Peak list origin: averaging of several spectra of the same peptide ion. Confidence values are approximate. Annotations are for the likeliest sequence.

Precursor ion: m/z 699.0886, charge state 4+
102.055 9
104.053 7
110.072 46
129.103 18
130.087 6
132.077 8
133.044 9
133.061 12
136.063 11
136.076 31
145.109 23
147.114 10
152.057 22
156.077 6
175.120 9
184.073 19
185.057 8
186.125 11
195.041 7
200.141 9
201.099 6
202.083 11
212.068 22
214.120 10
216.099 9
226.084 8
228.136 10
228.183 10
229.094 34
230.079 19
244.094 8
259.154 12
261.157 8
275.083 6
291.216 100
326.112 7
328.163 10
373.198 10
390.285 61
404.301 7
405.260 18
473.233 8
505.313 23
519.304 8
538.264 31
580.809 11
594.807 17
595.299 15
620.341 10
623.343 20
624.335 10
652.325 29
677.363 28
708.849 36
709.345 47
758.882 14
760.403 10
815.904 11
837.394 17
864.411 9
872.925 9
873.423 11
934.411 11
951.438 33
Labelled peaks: y1 (291.216), y2 (390.285), y3 (505.313), y4 (620.341), y5 (677.363), y6 (837.394), y7 (951.438), b1 (259.154), b2 (373.198), b4 (623.343), b5 (760.403), b8 2+ (538.264), b9 2+ (594.807), b11 2+ (708.849), y7-NH3 (934.411), SN-H2O internal (184.073), NV-CO internal (186.125), NI-CO internal (200.141), NN-CO internal (201.099), SN internal (202.083), NV internal (214.120), NI internal (228.136), NN internal (229.094), NC[+57.0215] internal (275.083), NNV internal (328.163), immonium H (110.072), immonium C(cam) (133.044), cleaved tag (145.109), b9 2+ iso1 (595.299), b11 2+ iso1 (709.345)
Best hit: [+144.1021]-NNIHHSNNINNVNNVNC[+57.0215]GDDVK[+144.1021] [secure, 99%]
Mods: an iTRAQ 4-plex tag on the N-terminus, carbamidomethylation on C17 and an iTRAQ 4-plex tag on K22; Molecular formula: C107[13C]6H181N39[15N]2O40S; Calculated monoisotopic mass: 2792.3252 Da; Intensity explained: 63%; Residues the ladder does not order: I3-H4, S6-N8, V12-V15

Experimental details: In terms of species, the sample is from Plasmodium falciparum. Which fragmentation method? HCD.